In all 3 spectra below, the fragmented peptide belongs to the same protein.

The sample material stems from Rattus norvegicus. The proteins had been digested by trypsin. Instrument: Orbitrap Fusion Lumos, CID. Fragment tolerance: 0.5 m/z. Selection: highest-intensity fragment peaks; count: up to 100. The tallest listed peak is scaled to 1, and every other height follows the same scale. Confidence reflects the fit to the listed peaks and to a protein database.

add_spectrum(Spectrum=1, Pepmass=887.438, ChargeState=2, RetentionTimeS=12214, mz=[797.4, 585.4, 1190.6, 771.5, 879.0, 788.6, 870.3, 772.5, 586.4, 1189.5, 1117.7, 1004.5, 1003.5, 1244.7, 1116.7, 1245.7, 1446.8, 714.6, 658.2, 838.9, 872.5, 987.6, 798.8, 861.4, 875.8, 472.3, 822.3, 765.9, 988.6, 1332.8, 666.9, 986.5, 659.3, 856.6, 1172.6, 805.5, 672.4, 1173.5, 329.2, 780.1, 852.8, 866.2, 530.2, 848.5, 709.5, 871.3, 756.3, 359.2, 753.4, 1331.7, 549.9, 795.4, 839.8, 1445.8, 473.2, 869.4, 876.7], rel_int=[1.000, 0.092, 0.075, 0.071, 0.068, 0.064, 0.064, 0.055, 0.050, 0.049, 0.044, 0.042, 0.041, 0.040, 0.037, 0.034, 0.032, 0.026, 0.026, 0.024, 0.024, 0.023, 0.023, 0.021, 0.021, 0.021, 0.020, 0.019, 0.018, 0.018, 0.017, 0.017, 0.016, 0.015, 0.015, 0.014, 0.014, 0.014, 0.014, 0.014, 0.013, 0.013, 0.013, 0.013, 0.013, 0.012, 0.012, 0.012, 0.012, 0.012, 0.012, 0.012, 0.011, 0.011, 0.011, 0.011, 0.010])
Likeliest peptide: (+229.16)-ELISVDTEQSNFY [secure, 99%]
Interpreted peaks: 585.4: b3, 771.5: b5, 870.3: y7-H2O, 1189.5: y10, 1003.5: y8, 1244.7: b9, 1116.7: b8, 1245.7: b9 M+1, 658.2: y5, 987.6: b7, 472.3: b2, 988.6: b7 M+1, 329.2: y2, 530.2: y4, 1331.7: b10

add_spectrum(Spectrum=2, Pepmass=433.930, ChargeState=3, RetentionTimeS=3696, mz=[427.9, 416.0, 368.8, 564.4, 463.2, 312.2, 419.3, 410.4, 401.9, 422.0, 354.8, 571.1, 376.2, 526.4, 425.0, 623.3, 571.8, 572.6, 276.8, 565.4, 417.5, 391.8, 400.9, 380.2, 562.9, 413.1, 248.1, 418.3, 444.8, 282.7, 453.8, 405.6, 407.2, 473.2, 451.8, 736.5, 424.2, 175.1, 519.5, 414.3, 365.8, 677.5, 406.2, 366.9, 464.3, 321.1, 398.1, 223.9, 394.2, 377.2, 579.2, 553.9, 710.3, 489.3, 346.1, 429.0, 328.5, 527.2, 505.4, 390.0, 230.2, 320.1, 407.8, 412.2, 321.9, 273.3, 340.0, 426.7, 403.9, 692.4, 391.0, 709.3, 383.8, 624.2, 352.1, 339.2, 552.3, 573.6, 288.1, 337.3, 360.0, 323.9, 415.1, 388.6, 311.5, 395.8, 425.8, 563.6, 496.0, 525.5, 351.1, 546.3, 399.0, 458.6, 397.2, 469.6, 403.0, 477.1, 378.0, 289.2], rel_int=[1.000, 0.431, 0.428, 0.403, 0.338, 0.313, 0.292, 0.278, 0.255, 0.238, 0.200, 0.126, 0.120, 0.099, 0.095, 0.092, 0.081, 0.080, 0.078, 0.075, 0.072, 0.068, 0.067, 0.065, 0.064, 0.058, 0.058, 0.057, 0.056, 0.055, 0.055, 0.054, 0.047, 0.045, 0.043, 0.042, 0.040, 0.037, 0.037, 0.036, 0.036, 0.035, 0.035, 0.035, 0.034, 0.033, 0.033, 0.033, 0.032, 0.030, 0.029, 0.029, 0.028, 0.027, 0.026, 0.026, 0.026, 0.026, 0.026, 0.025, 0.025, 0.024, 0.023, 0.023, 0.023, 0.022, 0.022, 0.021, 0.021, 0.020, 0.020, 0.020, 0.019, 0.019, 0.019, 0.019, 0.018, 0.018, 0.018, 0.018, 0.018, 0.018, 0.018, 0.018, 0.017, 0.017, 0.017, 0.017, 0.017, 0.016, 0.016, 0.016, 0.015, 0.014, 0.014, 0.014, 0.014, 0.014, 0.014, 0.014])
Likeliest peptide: (+229.16)-HGQALTSK(+229.16) [secure, 99%]
Interpreted peaks: 427.9: precursor-H2O(3+), 368.8: b5(2+), 564.4: y3, 463.2: y2, 312.2: b4(2+), 419.3: b6(2+), 410.4: b6-H2O(2+), 376.2: y1, 623.3: b4, 565.4: y3 M+1, 736.5: b5, 424.2: b2, 677.5: y4, 464.3: y2 M+1, 377.2: y1 M+1, 624.2: b4 M+1

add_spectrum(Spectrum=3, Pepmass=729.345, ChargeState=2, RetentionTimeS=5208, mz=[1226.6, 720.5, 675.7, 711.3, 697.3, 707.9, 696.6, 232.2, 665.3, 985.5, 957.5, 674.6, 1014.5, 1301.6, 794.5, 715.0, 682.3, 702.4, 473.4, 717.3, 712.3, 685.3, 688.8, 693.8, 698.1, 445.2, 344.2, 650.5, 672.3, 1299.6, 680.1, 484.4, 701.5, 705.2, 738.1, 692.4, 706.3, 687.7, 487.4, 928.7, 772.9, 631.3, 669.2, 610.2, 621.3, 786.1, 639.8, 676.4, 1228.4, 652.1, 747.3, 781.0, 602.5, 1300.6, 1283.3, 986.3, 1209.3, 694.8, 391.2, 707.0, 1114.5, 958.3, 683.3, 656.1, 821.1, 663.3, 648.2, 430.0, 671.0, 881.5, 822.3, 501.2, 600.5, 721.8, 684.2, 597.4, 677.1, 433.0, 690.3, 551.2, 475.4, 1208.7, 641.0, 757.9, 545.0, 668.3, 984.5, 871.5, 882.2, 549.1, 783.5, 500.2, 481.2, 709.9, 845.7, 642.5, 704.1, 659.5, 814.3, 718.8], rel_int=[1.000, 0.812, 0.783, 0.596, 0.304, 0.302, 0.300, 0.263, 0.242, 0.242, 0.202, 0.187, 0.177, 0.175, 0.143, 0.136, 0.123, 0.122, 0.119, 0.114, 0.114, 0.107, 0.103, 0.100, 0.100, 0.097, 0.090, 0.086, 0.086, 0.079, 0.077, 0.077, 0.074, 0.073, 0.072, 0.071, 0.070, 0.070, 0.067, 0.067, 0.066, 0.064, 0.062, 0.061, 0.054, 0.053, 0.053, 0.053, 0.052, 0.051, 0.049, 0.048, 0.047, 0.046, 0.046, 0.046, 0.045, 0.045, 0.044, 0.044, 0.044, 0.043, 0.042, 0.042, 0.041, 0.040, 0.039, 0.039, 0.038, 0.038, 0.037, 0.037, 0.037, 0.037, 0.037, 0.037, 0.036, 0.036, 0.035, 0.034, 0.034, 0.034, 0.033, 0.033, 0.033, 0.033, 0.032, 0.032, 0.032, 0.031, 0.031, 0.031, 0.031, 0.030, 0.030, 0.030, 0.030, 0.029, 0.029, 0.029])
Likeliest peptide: (+229.16)-NEGTYYGPDGR [secure, 99%]
Interpreted peaks: 1226.6: b9, 720.5: precursor-H2O(2+), 232.2: y2, 985.5: y9, 957.5: b6, 1014.5: b7, 794.5: b5, 473.4: b2, 445.2: a2, 344.2: b1, 631.3: b4, 986.3: y9 M+1, 1114.5: y10, 501.2: y5

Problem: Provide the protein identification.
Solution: Ceruloplasmin (Cp, P13635).

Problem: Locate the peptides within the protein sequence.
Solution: ELISVDTEQSNFY (43-55), HGQALTSK (299-306), NEGTYYGPDGR (485-495).

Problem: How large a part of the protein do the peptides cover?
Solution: Sequence coverage: 32/1059 residues, 3%.